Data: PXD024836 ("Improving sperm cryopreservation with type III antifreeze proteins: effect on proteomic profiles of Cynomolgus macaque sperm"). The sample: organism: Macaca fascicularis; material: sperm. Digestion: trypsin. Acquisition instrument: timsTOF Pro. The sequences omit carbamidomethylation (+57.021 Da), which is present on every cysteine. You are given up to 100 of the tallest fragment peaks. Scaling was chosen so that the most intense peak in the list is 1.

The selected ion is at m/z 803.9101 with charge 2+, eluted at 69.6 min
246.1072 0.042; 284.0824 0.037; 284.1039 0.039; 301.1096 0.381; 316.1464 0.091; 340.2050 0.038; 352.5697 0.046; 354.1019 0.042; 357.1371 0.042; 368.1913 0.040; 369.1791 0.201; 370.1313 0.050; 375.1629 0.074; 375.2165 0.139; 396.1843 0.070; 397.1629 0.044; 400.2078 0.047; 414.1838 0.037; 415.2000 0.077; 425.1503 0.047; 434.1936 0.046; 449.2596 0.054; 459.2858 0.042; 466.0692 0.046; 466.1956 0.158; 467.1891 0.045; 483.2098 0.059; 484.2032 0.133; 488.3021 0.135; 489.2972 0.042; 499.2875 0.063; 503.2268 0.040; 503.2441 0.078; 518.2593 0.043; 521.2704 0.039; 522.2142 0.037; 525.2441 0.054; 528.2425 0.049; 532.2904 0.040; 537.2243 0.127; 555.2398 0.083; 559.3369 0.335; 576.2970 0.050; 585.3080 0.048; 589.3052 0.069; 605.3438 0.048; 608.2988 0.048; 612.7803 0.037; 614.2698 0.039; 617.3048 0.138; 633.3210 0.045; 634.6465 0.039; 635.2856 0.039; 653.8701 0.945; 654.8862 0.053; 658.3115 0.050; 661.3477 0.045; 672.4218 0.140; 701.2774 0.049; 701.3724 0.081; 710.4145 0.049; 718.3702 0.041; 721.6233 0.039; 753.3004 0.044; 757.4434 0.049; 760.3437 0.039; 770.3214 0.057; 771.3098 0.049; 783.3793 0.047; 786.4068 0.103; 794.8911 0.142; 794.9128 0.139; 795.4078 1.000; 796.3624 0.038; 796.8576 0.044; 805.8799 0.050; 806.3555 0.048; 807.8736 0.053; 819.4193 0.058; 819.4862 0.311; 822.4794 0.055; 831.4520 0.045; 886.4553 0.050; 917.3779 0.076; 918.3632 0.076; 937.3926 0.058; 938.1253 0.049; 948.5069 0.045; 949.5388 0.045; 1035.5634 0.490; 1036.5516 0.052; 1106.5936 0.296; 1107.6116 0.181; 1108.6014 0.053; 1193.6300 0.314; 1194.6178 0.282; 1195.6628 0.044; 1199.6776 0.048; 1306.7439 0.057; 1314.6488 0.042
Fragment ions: 375.2165 is y3 +VEK; 488.3021 is y4 +L; 559.3369 is y5 +A; 672.4218 is y6 +L; 819.4862 is y7 +F; 1035.5634 is y9 +SE; 1106.5936 is y10 +A; 1193.6300 is y11 +S; 301.1096 is b3 +QGD; 284.0824 is b3-17; 396.1843 is b4-18; 397.1629 is b4-17; 483.2098 is b5-18; 484.2032 is b5-17; 555.2398 is b6-17; 770.3214 is b8-18; 771.3098 is b8-17; 917.3779 is b9-18; 918.3632 is b9-17; 1314.6488 is b13-17; 794.9128 is precursor-18^2; 795.4078 is precursor-17^2; 246.1072 is internal-SAS; 316.1464 is internal-DIS
Possible peptides:
1. QGDISASEFLALVEK - 99%
PTMs: none | Chemical formula: C71H115N17O25 | Calculated mass: 1605.8250 Da | Backbone bonds with an ion: 9 of 14 | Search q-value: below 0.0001 | Stretches of unproven order: Q1-D3, S7-E8, V13-K15